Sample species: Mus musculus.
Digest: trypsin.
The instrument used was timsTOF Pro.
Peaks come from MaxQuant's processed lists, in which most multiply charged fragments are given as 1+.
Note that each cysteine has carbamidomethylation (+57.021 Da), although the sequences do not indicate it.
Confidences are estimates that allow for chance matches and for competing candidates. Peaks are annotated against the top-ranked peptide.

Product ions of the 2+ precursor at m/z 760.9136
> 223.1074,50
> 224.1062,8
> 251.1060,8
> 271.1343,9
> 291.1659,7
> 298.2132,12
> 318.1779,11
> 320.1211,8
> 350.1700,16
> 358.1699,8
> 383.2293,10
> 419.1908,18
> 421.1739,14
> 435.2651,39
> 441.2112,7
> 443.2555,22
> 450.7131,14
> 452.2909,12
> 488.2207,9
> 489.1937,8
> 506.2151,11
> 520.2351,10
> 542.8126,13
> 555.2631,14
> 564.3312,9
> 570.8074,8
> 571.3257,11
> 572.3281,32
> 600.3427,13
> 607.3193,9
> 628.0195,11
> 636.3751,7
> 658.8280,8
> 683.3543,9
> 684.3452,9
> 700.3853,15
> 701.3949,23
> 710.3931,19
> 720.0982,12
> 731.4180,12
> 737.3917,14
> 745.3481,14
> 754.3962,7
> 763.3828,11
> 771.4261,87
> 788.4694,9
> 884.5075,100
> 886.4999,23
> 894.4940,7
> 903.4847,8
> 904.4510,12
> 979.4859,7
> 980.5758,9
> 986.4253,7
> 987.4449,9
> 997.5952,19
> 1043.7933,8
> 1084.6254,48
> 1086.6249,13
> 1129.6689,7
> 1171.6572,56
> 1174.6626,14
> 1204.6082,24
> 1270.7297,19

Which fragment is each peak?
435.2651 -> y3+ +LFR; 572.3281 -> y4+ +H; 700.3853 -> y5+ +Q; 771.4261 -> y6+ +A; 884.5075 -> y7+ +L; 997.5952 -> y8+ +L; 1084.6254 -> y9+ +S; 542.8126 -> y9++; 1171.6572 -> y10+ +S; 1270.7297 -> y11+ +V; 251.1060 -> b2+ +SY; 350.1700 -> b3+ +V; 683.3543 -> y5-NH3+; 754.3962 -> y6-NH3+; 980.5758 -> y8-NH3+; 419.1908 -> b4-H2O+; 506.2151 -> b5-H2O+; 223.1074 -> a2+; 298.2132 -> LLA internal

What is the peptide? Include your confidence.
SYVSSLLAQHLFR, 0.99

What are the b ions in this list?
b2 and b3.